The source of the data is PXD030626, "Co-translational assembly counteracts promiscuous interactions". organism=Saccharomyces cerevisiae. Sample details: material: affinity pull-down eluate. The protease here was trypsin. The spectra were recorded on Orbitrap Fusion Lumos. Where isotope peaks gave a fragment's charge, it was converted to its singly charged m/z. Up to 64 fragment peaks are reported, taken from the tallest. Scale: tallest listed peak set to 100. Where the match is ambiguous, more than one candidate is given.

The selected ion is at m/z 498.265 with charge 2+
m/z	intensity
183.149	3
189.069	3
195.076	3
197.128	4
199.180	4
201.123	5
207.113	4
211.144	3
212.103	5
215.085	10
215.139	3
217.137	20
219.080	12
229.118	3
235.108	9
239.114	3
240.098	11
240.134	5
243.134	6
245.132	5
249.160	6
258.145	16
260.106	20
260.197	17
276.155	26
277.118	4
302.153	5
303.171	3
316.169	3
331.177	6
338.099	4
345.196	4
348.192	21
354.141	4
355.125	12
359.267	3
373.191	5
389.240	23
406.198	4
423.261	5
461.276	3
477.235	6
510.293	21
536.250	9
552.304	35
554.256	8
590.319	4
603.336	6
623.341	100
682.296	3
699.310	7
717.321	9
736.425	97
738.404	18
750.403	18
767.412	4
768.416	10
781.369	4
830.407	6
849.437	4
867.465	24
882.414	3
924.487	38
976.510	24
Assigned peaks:
mz,ion
276.16,y2
389.24,y3
552.30,y4
623.34,y5
736.43,y6
867.47,y7
924.49,y8
260.11,b3
373.19,b4
258.15,y2-H2O
303.17,y5-H2O++
345.20,a4
189.07,internal GM
207.11,internal AY-CO
215.14,internal LE-CO
217.14,internal ML-CO
235.11,internal AY
243.13,internal LE
245.13,internal ML
302.15,internal GML
316.17,internal MLA
348.19,internal LAY
406.20,internal YLE
461.28,internal LAYL
477.24,internal AYLE
Putative peptide: AGMLAYLEK
Conf.: very strong
Modifications: none
Calculated mass: 994.5158 Da
Explained intensity: 63%
Bonds covered: 7 of 8
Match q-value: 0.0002
Species: Saccharomyces cerevisiae
Measured neutral mass: 994.515 Da
Stretches of unproven order: E8-K9